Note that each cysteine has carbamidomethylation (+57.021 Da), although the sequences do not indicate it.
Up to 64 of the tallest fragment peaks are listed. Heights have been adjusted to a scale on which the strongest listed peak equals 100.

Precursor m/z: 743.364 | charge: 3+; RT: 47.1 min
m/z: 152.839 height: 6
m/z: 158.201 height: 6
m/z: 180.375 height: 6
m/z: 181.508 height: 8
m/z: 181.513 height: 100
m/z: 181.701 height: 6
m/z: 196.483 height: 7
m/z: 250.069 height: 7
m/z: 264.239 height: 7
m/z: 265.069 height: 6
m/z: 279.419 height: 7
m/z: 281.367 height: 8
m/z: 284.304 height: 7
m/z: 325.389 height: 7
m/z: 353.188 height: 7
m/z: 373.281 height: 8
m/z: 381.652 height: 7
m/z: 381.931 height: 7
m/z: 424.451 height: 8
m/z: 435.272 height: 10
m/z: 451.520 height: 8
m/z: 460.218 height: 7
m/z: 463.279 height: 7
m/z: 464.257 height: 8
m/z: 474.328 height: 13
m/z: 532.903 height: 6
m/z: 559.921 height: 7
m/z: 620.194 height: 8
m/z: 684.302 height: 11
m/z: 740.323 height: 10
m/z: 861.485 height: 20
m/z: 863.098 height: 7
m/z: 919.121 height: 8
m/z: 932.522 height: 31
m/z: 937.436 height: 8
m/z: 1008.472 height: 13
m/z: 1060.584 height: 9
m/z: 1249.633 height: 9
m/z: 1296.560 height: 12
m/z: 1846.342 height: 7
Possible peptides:
1) LHLANGDTDACQAQCVTLLK (0.90)
Modifications: only the fixed ones; Molecular formula: C92H154N28O32S2; Monoisotopic mass: 2227.0725 Da; Explained intensity: 32%; Bond coverage: 8 of 19; Observed mass: 2227.070 Da; Order not fixed by the main ion series: L1-A4, N5-D9, Q14-V16, L18-K20
Peak annotations: 932.52: y8; 861.49: y7; 1008.47: b10; 474.33: y4; 1296.56: b12; 684.30: b13^2; 435.27: b4; 1060.58: y9; 937.44: b9; 373.28: y3; 460.22: b9-H2O^2

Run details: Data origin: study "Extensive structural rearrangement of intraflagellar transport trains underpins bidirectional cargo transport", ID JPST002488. The sample was prepared from Chlamydomonas reinhardtii. The sample: strain: CC-4422 (dhc1b-3, mt+); genotype: dhc1b-3 temperature-sensitive dynein-2 heavy chain mutant; material: cilia; treatment: 34 °C for 10 hours, in situ DSSO cross-linking; medium: Tris-acetate-phosphate (TAP); extract: DSSO cross-linked peptides, size exclusion chromatography fraction; fraction: SEC B12. Proteins were subjected to digestion with trypsin. Instrument: Orbitrap Eclipse.